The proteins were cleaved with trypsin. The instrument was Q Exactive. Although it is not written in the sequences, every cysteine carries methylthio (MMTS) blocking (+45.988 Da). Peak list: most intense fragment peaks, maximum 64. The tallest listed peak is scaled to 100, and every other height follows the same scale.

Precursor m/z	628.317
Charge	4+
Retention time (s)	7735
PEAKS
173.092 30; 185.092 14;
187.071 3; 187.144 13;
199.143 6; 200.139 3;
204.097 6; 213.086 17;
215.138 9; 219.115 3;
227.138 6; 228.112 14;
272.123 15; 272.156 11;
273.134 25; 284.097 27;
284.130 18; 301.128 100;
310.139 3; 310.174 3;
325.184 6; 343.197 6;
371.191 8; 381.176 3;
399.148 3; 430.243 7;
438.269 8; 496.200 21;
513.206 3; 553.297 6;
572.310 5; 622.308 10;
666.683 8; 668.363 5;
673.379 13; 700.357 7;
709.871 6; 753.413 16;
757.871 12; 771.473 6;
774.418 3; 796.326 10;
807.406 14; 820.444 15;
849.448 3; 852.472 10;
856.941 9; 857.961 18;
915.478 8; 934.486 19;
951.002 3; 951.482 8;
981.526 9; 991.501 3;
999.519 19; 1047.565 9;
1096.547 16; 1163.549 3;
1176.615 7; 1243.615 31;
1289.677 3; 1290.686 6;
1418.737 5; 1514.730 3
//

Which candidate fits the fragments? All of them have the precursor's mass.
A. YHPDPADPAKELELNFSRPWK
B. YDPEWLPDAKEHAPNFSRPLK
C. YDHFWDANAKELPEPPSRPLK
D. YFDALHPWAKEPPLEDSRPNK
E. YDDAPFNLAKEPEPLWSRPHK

Choose A, YHPDPADPAKELELNFSRPWK. b and y ion matches: 18 for A, 0 for B, 0 for C, 1 for D and 0 for E.

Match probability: 0.99
Peak identities:
y3 430.243
y5 673.379
y6 820.444
y7 934.486
y8 1047.565
y9 1176.615
y10 1289.677
y11 1418.737
y11++ 709.871
y14++ 857.961
y14+++ 572.310
y15++ 915.478
y16++ 951.002
y17++ 999.519
y17+++ 666.683
b2 301.128
b4 513.206
b7 796.326
y14-NH3++ 849.448
y19-H2O++ 1096.547
a2 273.134
int(PD-CO) 185.092
int(AD) 187.071
int(AK) 200.139
int(PD) 213.086
int(PDP) 310.139
int(PDPA) 381.176
int(DPAD) 399.148
int(PDPAD) 496.200
int(PAKELE) 668.363